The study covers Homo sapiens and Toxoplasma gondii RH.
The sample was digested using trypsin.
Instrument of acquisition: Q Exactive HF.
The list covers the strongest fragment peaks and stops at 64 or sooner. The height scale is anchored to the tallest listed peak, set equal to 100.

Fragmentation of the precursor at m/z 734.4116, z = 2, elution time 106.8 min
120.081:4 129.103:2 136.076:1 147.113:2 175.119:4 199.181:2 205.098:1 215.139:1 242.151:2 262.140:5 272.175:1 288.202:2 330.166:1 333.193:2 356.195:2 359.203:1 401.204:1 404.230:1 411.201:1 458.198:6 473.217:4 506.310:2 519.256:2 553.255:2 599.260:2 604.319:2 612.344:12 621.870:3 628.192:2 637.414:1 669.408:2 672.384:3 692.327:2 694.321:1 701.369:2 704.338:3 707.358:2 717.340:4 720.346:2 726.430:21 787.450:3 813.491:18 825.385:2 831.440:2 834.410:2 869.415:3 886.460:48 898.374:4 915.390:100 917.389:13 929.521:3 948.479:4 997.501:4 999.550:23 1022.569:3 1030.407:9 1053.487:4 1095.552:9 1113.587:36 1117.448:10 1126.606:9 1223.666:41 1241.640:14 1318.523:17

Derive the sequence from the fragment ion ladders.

Precursor: m/z 734.4116; charge: 2+; neutral mass: 1466.809 Da.

From the C-terminus, the y series, with water plus one proton (19.018) as its origin:
y1 175.119: +156.101 = R
y2 288.202: +113.083 = L/I
y 669.408: +381.206 = a stretch that the mass alone does not identify
y 726.430: +57.022 = G
y 886.460: +160.030 = C(+57.02)
y 999.550: +113.090 = L/I
y 1113.587: +114.037 = N
y 1241.640: +128.053 = Q
Beyond the last y ion, up to the whole peptide (MH+): 226.18 = a mass that would fit L/I + L/I

Sequence with mass gaps: [226.18 Da]QNLC(cam)G[381.206 Da]LR. L is written for L/I.

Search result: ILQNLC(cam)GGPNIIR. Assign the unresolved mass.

- IL: calculated 226.168, observed 226.18
- GPNI: calculated 381.201, observed 381.206
The peptide's calculated mass is 1466.803 Da.

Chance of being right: 0.99
Fragment annotation: 175.12 -> y(1) | 199.18 -> a(2) | 288.20 -> y(2) | 356.20 -> int LQN | 669.41 -> y(6) | 726.43 -> y(7) | 886.46 -> y(8) | 999.55 -> y(9) | 1113.59 -> y(10) | 1241.64 -> y(11)